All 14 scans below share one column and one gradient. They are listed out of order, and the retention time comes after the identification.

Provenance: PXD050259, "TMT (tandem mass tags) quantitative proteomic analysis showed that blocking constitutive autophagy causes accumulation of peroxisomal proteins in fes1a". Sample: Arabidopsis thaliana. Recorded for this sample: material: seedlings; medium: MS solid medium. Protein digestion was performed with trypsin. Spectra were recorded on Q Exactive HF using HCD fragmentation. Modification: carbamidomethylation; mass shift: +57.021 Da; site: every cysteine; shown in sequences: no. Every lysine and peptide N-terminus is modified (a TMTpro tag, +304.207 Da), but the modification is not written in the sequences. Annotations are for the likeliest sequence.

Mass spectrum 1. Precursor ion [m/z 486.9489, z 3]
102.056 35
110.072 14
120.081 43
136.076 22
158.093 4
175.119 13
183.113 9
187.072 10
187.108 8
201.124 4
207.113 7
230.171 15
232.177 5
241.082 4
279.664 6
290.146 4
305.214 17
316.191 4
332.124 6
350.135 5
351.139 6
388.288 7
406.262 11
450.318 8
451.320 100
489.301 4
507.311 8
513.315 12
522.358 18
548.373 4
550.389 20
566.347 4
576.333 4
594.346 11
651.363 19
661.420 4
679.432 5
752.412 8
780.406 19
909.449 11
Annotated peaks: 451.32 -> y1+; 550.39 -> y2+; 679.43 -> y3+; 406.26 -> b1+; 507.31 -> b2+; 594.35 -> b3+; 651.36 -> b4+; 780.41 -> b5+; 909.45 -> b6+; 661.42 -> y3-H2O+; 489.30 -> b2-H2O+; 576.33 -> b3-H2O+; 566.35 -> a3+; 752.41 -> a5+; 187.07 -> internal GE; 102.06 -> Imm-E; 305.21 -> intact tag
Peptide matches:
#1 TTSGEEVK [0.99]
Elution time: 28.5 minutes

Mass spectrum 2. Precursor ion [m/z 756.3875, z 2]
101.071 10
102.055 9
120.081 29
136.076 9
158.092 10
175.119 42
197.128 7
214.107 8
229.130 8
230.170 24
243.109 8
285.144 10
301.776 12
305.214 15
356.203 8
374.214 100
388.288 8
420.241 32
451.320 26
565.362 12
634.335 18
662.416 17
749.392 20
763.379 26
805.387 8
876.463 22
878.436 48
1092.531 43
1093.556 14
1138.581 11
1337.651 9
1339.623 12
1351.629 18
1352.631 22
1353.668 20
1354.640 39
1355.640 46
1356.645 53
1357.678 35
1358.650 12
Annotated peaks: 175.12 -> y1+; 374.21 -> y3+; 749.39 -> y6+; 878.44 -> y7+; 1092.53 -> y9+; 420.24 -> b1+; 634.34 -> b3+; 763.38 -> b4+; 876.46 -> b5+; 1337.65 -> b9+; 158.09 -> y1-NH3+; 229.13 -> y2-NH3+; 356.20 -> y3-H2O+; 101.07 -> Imm-Q; 102.06 -> Imm-E; 120.08 -> Imm-F; 305.21 -> intact tag
Peptide matches:
#1 DVDELFDQAR [0.99]
Elution time: 71.4 minutes

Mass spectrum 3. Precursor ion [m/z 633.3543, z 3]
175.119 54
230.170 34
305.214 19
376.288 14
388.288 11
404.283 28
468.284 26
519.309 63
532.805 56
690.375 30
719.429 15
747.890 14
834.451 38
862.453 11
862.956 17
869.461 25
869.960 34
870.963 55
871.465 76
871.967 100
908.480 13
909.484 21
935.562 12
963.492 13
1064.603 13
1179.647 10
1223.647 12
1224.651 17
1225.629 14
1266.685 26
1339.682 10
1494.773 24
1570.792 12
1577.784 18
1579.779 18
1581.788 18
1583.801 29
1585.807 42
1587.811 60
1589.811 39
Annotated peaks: 175.12 -> y1+; 935.56 -> y5+; 468.28 -> y5++; 1064.60 -> y6+; 532.81 -> y6++; 690.38 -> y9++; 1494.77 -> y10+; 747.89 -> y10++; 404.28 -> b1+; 519.31 -> b2+; 719.43 -> b4+; 834.45 -> b5+; 963.49 -> b6+; 376.29 -> a1+; 305.21 -> intact tag
Peptide matches:
#1 VDISDEAQKER [0.99]
Elution time: 41.0 minutes

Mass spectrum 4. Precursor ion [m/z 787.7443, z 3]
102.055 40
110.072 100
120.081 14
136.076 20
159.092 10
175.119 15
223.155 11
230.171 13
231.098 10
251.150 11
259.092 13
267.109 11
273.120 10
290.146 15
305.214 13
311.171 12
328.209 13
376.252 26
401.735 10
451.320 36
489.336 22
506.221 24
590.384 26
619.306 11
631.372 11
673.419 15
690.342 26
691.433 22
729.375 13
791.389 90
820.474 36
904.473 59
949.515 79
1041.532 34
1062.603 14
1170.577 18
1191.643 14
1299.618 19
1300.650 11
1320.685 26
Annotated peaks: 290.15 -> y2+; 506.22 -> y4+; 619.31 -> y5+; 690.34 -> y6+; 791.39 -> y7+; 904.47 -> y8+; 1041.53 -> y9+; 1170.58 -> y10+; 1299.62 -> y11+; 376.25 -> b1+; 489.34 -> b2+; 590.38 -> b3+; 691.43 -> b4+; 820.47 -> b5+; 949.52 -> b6+; 1062.60 -> b7+; 1191.64 -> b8+; 1320.69 -> b9+; 729.38 -> b10++; 273.12 -> y2-NH3+; 673.42 -> b4-H2O+; 223.16 -> internal HL-CO; 231.10 -> internal TE; 251.15 -> internal HL; 259.09 -> internal EE; 267.11 -> internal EH; 102.06 -> Imm-E; 110.07 -> Imm-H; 305.21 -> intact tag
Peptide matches:
#1 ALTTEEIEEHLTAISERD [0.99]
Elution time: 75.4 minutes

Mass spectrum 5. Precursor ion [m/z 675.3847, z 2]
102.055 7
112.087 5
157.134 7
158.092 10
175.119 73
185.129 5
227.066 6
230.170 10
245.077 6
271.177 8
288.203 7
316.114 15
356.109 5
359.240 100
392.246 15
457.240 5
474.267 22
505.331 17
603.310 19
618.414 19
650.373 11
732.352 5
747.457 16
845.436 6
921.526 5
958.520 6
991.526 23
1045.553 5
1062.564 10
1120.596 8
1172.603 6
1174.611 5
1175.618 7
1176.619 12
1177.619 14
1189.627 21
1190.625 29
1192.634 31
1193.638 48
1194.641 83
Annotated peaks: 175.12 -> y1+; 288.20 -> y2+; 359.24 -> y3+; 474.27 -> y4+; 603.31 -> y5+; 732.35 -> y6+; 845.44 -> y7+; 958.52 -> y8+; 392.25 -> b1+; 505.33 -> b2+; 618.41 -> b3+; 747.46 -> b4+; 991.53 -> b6+; 1062.56 -> b7+; 158.09 -> y1-NH3+; 271.18 -> y2-NH3+; 457.24 -> y4-NH3+; 157.13 -> internal AI-CO; 185.13 -> internal AI; 227.07 -> internal ED-H2O; 245.08 -> internal ED; 316.11 -> internal EDA; 102.06 -> Imm-E; 112.09 -> Imm-R-NH3
Peptide matches:
#1 SLLEEDAIR [0.99]
Elution time: 59.3 minutes

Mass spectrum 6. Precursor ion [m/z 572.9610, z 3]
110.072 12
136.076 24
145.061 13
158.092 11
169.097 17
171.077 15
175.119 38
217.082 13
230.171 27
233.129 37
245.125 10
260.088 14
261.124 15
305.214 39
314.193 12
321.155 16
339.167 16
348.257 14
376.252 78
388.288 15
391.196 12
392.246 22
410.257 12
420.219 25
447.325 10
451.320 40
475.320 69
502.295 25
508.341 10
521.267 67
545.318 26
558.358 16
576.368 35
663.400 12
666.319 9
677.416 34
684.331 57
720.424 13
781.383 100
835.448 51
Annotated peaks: 175.12 -> y1+; 420.22 -> y4+; 521.27 -> y5+; 684.33 -> y6+; 781.38 -> y7+; 391.20 -> y7++; 376.25 -> b1+; 475.32 -> b2+; 576.37 -> b3+; 663.40 -> b4+; 720.42 -> b5+; 835.45 -> b6+; 158.09 -> y1-NH3+; 245.13 -> y2-NH3+; 666.32 -> y6-H2O+; 558.36 -> b3-H2O+; 348.26 -> a1+; 447.33 -> a2+; 145.06 -> internal SG; 217.08 -> internal DT; 233.13 -> internal PY-CO; 260.09 -> internal SGD; 261.12 -> internal PY; 136.08 -> Imm-Y; 305.21 -> intact tag
Peptide matches:
#1 AVTSGDTPYTSASR [0.99]
Elution time: 34.0 minutes

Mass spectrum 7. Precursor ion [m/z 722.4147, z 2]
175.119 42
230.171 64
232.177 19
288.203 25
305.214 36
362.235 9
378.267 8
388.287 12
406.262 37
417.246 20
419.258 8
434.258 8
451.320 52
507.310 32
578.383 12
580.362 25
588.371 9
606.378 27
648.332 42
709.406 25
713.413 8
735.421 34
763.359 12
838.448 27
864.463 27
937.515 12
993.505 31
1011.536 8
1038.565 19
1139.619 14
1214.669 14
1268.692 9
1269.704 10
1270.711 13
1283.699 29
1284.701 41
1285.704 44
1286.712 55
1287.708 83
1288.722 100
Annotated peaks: 451.32 -> y1+; 580.36 -> y2+; 709.41 -> y3+; 838.45 -> y4+; 937.52 -> y5+; 1038.57 -> y6+; 406.26 -> b1+; 507.31 -> b2+; 606.38 -> b3+; 735.42 -> b4+; 864.46 -> b5+; 993.51 -> b6+; 588.37 -> b3-H2O+; 378.27 -> a1+; 578.38 -> a3+; 713.41 -> parent-H2O++; 305.21 -> intact tag
Peptide matches:
#1 TTVEEEK [0.99]
Elution time: 31.0 minutes

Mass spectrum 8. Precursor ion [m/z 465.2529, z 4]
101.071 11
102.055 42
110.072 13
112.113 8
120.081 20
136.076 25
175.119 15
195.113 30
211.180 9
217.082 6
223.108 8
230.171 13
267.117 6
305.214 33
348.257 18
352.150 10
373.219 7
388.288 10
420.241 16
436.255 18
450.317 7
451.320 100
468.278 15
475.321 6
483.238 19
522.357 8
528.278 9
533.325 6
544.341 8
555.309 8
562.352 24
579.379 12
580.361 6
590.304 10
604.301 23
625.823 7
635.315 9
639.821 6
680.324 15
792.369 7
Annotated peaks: 451.32 -> y1+; 580.36 -> y2+; 436.26 -> b1+; 680.32 -> b3+; 483.24 -> b5++; 604.30 -> b7++; 639.82 -> b8++; 562.35 -> y2-H2O+; 528.28 -> internal ERIE; 102.06 -> Imm-E; 305.21 -> intact tag
Peptide matches:
#1 MEDERIEAEK [0.99]
Elution time: 41.8 minutes

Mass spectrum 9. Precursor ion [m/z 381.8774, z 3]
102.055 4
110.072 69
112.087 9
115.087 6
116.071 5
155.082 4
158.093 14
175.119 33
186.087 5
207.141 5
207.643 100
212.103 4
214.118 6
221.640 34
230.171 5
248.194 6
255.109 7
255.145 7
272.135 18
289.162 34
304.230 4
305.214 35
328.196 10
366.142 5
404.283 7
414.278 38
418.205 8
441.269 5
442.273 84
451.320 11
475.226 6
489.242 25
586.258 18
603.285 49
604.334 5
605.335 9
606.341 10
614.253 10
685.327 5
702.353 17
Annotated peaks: 175.12 -> y1+; 289.16 -> y2+; 418.21 -> y3+; 489.24 -> y4+; 603.29 -> y5+; 702.35 -> y6+; 442.27 -> b1+; 221.64 -> b1++; 328.20 -> b3++; 158.09 -> y1-NH3+; 272.14 -> y2-NH3+; 586.26 -> y5-NH3+; 685.33 -> y6-NH3+; 414.28 -> a1+; 186.09 -> internal NA; 214.12 -> internal VN; 102.06 -> Imm-E; 110.07 -> Imm-H; 112.09 -> Imm-R-NH3; 305.21 -> intact tag
Peptide matches:
#1 HVNAENR [0.99]
Elution time: 10.8 minutes

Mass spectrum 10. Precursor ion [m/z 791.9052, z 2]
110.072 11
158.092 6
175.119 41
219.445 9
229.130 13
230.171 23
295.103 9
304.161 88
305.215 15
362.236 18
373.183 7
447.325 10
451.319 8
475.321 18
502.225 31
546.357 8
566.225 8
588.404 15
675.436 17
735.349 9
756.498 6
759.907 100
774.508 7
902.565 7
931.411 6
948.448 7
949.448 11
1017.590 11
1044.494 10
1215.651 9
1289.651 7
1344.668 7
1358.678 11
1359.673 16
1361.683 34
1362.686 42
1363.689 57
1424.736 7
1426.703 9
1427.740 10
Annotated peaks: 175.12 -> y1+; 304.16 -> y2+; 566.23 -> y4+; 362.24 -> b1+; 475.32 -> b2+; 588.40 -> b3+; 675.44 -> b4+; 774.51 -> b5+; 902.57 -> b6+; 1017.59 -> b7+; 158.09 -> y1-NH3+; 502.23 -> y4-CH4SO+; 931.41 -> y8-CH4SO+; 1044.49 -> y9-CH4SO+; 756.50 -> b5-H2O+; 1215.65 -> b9-CH4SO+; 447.33 -> a2+; 759.91 -> parent-CH4SO++; 305.22 -> intact tag
Peptide matches:
#1 GILSVQDM[Oxidation]DER [0.99]
Elution time: 49.8 minutes

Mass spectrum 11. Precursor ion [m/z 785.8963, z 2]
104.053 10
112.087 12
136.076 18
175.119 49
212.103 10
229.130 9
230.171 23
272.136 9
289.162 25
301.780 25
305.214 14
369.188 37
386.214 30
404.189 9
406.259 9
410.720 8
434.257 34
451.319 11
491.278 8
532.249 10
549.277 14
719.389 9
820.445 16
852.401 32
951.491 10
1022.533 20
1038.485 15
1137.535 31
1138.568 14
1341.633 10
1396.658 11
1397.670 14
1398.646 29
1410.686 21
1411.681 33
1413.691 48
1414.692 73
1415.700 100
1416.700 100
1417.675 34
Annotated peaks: 175.12 -> y1+; 289.16 -> y2+; 386.21 -> y3+; 549.28 -> y4+; 852.40 -> y7+; 1137.54 -> y10+; 434.26 -> b1+; 719.39 -> b4+; 820.45 -> b5+; 1396.66 -> b10+; 272.14 -> y2-NH3+; 369.19 -> y3-NH3+; 532.25 -> y4-NH3+; 406.26 -> a1+; 104.05 -> Imm-M; 112.09 -> Imm-R-NH3; 136.08 -> Imm-Y; 305.21 -> intact tag; 1397.67 -> b10+ M+1
Peptide matches:
#1 EVGETMAYPNR [0.98]
Elution time: 41.8 minutes

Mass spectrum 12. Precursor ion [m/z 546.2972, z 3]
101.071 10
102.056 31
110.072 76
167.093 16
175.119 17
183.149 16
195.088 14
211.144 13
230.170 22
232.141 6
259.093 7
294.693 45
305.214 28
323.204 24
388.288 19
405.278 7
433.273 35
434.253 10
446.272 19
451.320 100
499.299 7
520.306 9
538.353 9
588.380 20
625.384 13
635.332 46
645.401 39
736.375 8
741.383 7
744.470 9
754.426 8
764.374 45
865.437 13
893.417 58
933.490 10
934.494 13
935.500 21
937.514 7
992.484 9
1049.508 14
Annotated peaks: 451.32 -> y1+; 588.38 -> y2+; 294.69 -> y2++; 645.40 -> y3+; 323.20 -> y3++; 744.47 -> y4+; 433.27 -> b1+; 520.31 -> b2+; 635.33 -> b3+; 764.37 -> b4+; 893.42 -> b5+; 992.48 -> b6+; 1049.51 -> b7+; 405.28 -> a1+; 167.09 -> internal GH-CO; 195.09 -> internal GH; 259.09 -> internal EE; 101.07 -> Imm-Q; 102.06 -> Imm-E; 110.07 -> Imm-H; 305.21 -> intact tag
Peptide matches:
#1 QSDEEVGHK [0.99]
Elution time: 21.8 minutes

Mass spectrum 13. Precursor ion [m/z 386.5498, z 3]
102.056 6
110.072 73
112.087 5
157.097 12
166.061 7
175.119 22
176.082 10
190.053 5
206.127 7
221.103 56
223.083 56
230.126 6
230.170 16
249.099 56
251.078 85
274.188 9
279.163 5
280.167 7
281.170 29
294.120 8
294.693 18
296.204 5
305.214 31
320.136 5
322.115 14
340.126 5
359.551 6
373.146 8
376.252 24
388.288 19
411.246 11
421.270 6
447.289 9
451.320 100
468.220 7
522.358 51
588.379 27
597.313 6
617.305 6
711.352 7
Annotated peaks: 175.12 -> y1+; 274.19 -> y2+; 411.25 -> y3+; 206.13 -> y3++; 597.31 -> y5+; 711.35 -> y7+; 376.25 -> b1+; 447.29 -> b2+; 102.06 -> Imm-E; 110.07 -> Imm-H; 112.09 -> Imm-R-NH3; 305.21 -> intact tag
Peptide matches:
#1 AAGGGEHVR [0.99]
Elution time: 11.3 minutes

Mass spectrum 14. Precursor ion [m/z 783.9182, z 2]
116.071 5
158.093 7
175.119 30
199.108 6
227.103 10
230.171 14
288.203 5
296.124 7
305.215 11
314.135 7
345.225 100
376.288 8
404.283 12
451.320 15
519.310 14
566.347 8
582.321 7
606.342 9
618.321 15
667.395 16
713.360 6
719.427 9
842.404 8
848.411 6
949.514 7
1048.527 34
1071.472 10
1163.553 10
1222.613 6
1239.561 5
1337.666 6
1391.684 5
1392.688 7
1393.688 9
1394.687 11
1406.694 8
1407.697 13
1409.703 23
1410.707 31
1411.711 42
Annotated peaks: 175.12 -> y1+; 288.20 -> y2+; 345.23 -> y3+; 618.32 -> y6+; 848.41 -> y8+; 1048.53 -> y10+; 1163.55 -> y11+; 404.28 -> b1+; 519.31 -> b2+; 606.34 -> b3+; 719.43 -> b4+; 949.51 -> b6+; 1222.61 -> b9+; 158.09 -> y1-NH3+; 376.29 -> a1+; 305.22 -> intact tag
Peptide matches:
#1 VDSITEASDGLR [0.99]
Elution time: 57.2 minutes